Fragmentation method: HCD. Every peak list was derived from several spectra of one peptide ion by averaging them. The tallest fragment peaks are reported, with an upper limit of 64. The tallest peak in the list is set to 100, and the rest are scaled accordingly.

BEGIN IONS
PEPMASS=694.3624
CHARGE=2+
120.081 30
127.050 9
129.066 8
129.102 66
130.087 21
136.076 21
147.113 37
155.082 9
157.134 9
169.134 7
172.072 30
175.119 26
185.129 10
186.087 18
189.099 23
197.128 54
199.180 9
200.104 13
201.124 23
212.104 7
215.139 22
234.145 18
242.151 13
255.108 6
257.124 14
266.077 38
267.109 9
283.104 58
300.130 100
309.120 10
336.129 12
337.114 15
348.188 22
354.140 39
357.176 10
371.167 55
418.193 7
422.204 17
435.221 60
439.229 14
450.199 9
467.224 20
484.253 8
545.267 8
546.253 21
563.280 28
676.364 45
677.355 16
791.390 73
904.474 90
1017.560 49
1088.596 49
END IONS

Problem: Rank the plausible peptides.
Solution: {"NGQALLDLQSNSK": 0.99}

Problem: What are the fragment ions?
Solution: 300.130 b3+, 904.474 y8+, 791.390 y7+, 129.102 y1-H2O+, 435.221 y4+, 283.104 b3-NH3+, 371.167 b4+, 1017.560 y9+, 1088.596 y10+, 676.364 y6+, 354.140 b4-NH3+, 147.113 y1+, 172.072 b2+, 563.280 y5+, 348.188 y3+, 130.087 y1-NH3+, 546.253 y5-NH3+, 467.224 b5-NH3+, 234.145 y2+, 186.087 internal GQ, 257.124 internal GQA, 200.104 internal QA, 242.151 internal LQ, 185.129 internal AL, 357.176 internal DLQ, 157.134 internal AL-CO, 484.253 b5+, 545.267 y5-H2O+, 418.193 y4-NH3+

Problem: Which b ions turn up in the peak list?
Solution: b2, b3, b4 and b5.

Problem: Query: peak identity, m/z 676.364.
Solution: The ion y6+ gives the peak at m/z 676.364; it corresponds to the last 6 residues (LQSNSK), charge 1+.